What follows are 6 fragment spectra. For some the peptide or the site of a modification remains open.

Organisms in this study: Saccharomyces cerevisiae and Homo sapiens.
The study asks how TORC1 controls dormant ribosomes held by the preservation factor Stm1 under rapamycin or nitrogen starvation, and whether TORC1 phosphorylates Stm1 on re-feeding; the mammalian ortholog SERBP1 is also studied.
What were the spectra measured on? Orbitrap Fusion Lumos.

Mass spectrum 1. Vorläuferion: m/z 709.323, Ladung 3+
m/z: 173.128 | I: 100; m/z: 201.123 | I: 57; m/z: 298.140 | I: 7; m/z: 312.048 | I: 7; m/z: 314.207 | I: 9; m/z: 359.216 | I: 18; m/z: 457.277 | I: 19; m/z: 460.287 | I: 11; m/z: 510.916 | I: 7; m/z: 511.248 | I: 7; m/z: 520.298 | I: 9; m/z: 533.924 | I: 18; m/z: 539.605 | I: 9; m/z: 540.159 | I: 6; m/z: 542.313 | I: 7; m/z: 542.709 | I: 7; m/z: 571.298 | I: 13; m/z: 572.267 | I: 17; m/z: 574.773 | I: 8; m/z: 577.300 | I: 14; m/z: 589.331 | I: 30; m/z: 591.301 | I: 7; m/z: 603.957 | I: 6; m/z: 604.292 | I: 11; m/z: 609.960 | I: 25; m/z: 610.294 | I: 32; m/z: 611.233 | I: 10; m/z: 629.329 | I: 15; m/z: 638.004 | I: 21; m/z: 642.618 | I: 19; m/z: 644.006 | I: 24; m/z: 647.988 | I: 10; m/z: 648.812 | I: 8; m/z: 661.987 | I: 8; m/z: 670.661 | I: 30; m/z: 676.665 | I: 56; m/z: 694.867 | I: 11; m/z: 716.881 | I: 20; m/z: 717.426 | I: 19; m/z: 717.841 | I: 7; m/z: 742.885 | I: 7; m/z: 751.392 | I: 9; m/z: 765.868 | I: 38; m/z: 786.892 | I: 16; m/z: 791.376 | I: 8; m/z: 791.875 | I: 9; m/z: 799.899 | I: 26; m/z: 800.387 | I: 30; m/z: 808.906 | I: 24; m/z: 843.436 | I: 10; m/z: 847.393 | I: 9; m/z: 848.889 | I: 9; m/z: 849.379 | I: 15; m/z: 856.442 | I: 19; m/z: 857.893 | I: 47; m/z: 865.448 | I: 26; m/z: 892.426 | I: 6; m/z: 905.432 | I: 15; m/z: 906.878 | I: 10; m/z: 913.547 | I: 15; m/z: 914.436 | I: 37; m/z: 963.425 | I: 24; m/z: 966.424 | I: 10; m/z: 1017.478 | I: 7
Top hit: SLLDS[+79.9663]PHDTS[+79.9663]PVKETIAR
Confidence: very likely, 85%
Alternative assignments: SLLDS[+79.9663]PHDT[+79.9663]SPVKETIAR (long shot, 15%)
Modified residues: phosphorylation on S5 and phosphorylation on S10
Calculated mass: 2124.9494 Da
Order taken from the database: S1-L2, D4-S5, P6-H7, T9-S10, P11-V12, T15-R18
Explained peaks for the first candidate:
a2	173.128
b2	201.123
b3	314.207
y6++	359.216
y8++	457.277
y4	460.287
y10-H3PO4++	542.313
y5	589.331
y10++	591.301
y16+++	642.618
y11++	648.812
precursor-H3PO4+++	676.665
y13-H3PO4++	716.881
y6	717.426
y13++	765.868
y14-H3PO4++	800.387
b8-H3PO4	847.393
y15-H3PO4++	857.893
y15++	906.878
y8	913.547
y16-H3PO4++	914.436
y16++	963.425

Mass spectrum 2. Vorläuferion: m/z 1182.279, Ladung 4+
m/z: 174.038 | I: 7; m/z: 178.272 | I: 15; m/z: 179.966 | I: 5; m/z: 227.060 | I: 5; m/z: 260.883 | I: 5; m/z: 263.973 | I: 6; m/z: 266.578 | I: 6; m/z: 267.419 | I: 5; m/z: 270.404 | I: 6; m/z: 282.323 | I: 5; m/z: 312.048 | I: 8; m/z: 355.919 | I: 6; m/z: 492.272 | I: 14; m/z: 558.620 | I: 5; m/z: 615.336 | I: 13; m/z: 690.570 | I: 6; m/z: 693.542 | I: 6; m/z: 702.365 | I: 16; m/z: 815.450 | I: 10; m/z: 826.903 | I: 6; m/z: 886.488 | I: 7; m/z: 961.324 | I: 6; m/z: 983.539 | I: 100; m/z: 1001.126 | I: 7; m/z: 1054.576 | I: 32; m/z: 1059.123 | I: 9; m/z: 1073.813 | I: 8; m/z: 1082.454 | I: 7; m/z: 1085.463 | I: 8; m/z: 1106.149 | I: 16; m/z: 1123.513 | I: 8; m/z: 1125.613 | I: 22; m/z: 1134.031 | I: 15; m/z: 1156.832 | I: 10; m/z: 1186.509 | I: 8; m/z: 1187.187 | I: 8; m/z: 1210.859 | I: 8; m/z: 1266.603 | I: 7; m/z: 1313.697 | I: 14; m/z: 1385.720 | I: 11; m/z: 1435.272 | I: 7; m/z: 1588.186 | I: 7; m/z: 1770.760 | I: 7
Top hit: no confident match

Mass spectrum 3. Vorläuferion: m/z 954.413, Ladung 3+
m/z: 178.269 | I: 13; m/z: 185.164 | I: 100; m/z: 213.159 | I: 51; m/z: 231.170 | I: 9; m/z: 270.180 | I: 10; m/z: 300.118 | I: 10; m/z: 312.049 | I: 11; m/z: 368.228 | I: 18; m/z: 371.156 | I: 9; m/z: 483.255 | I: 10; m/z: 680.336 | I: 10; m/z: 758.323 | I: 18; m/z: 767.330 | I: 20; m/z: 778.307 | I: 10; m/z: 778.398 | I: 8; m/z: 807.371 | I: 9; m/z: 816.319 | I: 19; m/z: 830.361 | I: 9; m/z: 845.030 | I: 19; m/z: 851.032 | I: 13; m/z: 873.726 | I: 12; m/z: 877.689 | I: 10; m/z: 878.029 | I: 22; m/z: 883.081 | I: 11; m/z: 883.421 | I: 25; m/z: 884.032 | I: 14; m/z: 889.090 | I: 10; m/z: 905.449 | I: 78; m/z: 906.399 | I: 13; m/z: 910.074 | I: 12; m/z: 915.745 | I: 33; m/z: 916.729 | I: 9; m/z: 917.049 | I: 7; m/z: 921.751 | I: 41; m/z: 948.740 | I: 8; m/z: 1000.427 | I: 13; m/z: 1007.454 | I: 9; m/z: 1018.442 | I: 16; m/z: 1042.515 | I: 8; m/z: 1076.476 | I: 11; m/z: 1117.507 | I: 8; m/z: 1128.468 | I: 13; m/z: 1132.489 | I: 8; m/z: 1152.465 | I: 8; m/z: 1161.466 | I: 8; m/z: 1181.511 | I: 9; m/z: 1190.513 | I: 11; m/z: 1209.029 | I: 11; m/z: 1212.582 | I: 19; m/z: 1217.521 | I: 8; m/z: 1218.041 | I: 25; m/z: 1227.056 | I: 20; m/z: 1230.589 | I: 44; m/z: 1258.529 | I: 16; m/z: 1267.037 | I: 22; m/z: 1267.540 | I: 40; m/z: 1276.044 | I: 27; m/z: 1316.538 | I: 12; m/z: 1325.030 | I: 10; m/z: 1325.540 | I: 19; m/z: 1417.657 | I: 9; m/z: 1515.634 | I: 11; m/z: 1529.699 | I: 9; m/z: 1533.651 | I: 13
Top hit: IVGNTDAEKNSTPSDASS[+79.9663]TKNT[+79.9663]DHIV
Confidence: toss-up, 55%
Alternative assignments: IVGNTDAEKNSTPSDAS[+79.9663]STKNT[+79.9663]DHIV (long shot, 20%); IVGNTDAEKNSTPS[+79.9663]DASSTKNT[+79.9663]DHIV (long shot, 15%)
Explained peaks for the first candidate:
a2	185.164
b2	213.159
y2	231.170
b3	270.180
internal PSD	300.118
y3	368.228
internal PSDA	371.156
y4	483.255
y6-H3PO4	680.336
y14-H3PO4++	767.330
y6	778.307
y14++	816.319
y7	906.399
precursor-H3PO4+++	921.751
precursor-NH3+++	948.740
y8	1007.454
b10	1042.515
y9-H3PO4	1076.476
y22-H3PO4++	1190.513
b12-H2O	1212.582
b12	1230.589
b24-H3PO4++	1267.037
b24-H3PO4++ isotope	1267.540
y24-H3PO4++	1276.044
y24++	1325.030
y24++ isotope	1325.540
b15	1529.699
y14-H3PO4	1533.651

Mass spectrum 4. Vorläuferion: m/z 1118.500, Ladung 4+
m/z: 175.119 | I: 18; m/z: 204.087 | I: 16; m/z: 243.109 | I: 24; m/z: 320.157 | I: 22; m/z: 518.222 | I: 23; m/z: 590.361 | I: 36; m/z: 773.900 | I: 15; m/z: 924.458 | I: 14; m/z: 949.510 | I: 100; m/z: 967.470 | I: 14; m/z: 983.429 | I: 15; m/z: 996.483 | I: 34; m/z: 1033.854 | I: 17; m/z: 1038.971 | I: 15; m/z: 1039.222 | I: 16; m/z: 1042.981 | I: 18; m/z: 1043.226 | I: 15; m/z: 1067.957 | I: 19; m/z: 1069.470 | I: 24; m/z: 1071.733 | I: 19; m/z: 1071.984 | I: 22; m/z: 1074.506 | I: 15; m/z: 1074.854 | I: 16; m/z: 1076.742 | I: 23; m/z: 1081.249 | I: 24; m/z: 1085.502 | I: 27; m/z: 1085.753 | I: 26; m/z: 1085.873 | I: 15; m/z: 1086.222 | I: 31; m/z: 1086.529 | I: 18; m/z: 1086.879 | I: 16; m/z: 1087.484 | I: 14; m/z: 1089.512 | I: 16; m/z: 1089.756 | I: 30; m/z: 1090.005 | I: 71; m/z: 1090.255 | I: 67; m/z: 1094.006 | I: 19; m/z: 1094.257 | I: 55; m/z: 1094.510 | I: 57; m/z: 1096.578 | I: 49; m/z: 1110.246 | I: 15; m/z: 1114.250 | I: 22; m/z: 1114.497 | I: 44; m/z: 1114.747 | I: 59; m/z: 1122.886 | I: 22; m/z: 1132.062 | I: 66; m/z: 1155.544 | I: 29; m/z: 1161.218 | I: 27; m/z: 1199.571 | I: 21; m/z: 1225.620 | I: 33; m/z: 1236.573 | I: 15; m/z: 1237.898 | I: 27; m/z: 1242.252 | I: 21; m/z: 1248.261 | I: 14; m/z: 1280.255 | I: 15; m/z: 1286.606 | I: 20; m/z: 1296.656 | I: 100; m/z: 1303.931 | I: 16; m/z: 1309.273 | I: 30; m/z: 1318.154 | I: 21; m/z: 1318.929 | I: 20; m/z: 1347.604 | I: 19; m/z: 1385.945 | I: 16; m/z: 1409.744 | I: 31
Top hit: unidentified

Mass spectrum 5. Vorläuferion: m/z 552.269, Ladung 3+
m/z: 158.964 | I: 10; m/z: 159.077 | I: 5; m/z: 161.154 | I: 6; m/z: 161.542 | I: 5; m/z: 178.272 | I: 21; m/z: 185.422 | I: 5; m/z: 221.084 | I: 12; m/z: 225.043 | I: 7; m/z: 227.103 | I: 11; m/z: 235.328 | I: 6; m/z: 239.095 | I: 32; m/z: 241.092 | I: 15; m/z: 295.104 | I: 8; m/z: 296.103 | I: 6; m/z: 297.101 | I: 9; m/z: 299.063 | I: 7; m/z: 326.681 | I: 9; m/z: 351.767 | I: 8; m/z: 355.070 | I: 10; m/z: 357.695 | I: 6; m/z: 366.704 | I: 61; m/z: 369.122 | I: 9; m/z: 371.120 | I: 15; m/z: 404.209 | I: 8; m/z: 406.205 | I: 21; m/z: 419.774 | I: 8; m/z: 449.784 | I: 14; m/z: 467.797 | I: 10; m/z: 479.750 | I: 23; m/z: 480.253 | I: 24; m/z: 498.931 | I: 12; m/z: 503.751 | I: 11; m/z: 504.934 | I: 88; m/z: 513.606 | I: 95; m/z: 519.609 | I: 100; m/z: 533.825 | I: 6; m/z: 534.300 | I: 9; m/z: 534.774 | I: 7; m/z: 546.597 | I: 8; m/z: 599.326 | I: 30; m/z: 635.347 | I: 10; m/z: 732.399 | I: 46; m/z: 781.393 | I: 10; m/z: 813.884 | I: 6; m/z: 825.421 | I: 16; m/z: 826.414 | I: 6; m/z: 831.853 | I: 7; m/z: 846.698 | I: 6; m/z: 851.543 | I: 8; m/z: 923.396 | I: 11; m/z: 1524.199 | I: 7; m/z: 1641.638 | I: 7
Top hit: unknown

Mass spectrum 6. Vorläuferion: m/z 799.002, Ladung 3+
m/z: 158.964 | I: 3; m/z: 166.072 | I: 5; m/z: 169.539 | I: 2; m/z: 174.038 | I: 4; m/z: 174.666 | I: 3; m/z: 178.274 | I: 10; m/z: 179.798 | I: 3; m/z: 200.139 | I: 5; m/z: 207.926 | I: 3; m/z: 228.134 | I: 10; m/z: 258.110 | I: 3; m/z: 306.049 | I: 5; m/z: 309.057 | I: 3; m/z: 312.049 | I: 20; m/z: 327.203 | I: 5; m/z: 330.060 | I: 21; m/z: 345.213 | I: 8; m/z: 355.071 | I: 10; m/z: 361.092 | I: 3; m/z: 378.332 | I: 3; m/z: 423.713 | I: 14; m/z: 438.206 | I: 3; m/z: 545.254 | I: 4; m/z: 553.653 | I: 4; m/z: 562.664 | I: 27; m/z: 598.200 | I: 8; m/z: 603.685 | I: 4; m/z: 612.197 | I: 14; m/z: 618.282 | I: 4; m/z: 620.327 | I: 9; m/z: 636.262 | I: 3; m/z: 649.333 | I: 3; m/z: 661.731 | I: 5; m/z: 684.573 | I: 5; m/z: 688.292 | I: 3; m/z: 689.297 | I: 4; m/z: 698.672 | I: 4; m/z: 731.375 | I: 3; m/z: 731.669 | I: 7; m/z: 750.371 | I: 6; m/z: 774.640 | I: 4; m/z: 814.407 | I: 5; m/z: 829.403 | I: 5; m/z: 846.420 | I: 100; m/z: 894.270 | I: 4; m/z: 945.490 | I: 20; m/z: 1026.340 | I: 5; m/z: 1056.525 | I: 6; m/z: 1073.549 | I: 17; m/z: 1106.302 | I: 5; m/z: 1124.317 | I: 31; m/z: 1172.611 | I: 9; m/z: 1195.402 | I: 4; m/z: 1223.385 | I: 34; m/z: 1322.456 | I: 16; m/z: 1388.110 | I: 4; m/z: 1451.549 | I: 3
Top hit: no peptide assigned